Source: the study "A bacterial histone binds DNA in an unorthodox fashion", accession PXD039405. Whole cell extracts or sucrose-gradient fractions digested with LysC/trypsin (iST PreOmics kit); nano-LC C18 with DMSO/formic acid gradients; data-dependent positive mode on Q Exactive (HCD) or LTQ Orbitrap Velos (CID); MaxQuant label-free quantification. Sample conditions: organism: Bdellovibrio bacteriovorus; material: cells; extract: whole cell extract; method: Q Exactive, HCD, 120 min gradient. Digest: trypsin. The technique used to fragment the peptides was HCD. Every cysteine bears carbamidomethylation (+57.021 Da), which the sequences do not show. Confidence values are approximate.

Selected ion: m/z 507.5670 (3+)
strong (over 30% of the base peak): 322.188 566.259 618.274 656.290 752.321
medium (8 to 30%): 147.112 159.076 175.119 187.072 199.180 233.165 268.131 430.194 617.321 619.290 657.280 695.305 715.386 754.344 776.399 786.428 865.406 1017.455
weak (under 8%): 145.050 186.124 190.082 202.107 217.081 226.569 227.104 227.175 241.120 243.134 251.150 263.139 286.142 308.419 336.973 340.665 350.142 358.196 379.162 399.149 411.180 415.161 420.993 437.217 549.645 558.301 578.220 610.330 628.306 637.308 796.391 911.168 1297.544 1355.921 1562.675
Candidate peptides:
1. KEDGPEIGEEDFR | 99%
Modifications: none
Theoretical neutral mass: 1519.6791 Da
Matched intensity: 50%
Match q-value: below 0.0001
Protein match: HD family phosphohydrolase (B9G79_11395, A0A1Z3N9H6)
Position in protein: 690-702
Protein's organism: Bdellovibrio bacteriovorus
Measured neutral mass: 1519.679 Da
Residues the ladder does not order: K1-G4, P5-E6
Peak annotations:
159.076 int(GE-CO)
175.119 y1
187.072 int(GE)
227.104 int(PE)
241.120 b2-NH3
243.134 int(EI)
322.188 y2
399.149 int(EDGP)
430.194 b4
437.217 y3
566.259 y4
656.290 b6
695.305 y5
752.321 y6
865.406 y7